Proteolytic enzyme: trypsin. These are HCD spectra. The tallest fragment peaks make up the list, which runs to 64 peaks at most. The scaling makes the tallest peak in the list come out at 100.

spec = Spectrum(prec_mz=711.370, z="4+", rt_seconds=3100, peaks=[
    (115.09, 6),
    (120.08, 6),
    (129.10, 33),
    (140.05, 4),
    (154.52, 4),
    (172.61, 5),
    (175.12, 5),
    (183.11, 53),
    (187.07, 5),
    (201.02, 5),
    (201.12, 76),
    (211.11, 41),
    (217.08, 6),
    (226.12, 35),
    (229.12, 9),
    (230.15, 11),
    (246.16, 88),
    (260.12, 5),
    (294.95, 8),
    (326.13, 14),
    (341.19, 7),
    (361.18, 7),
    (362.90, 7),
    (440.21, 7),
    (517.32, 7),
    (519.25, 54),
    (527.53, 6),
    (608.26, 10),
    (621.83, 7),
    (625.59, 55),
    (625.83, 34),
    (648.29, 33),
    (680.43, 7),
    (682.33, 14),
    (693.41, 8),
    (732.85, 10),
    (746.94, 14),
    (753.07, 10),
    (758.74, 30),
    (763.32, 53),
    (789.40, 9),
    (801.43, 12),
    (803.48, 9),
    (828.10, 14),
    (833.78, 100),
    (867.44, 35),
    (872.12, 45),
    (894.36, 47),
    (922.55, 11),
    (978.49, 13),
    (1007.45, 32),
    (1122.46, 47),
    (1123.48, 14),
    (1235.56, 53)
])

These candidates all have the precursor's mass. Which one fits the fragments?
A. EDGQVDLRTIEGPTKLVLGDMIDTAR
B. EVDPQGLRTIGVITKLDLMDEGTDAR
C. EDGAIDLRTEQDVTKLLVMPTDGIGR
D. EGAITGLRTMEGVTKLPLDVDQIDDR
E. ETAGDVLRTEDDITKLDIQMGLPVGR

EVDPQGLRTIGVITKLDLMDEGTDAR, labeled B.

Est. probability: 0.99
Peak labels: 833.78 y23+++, 246.16 y2, 201.12 a2, 625.59 y23++++, 519.25 y5, 1235.56 y11, 763.32 y7, 894.36 y8, 1122.46 y10, 872.12 y24+++, 211.11 b2-H2O, 226.12 PQ internal, 867.44 y16++, 625.83 y23++++ isotope, 648.29 y6, 1007.45 y9, 758.74 y21+++, 326.13 b3-H2O, 828.10 b23+++, 682.33 y12++, 978.49 b9-H2O, 801.43 y22+++, 230.15 TK internal, 732.85 y13++, 229.12 b2, 789.40 y14++, 361.18 y3, 440.21 VDPQ internal, 217.08 TD internal, 187.07 EG internal, 175.12 y1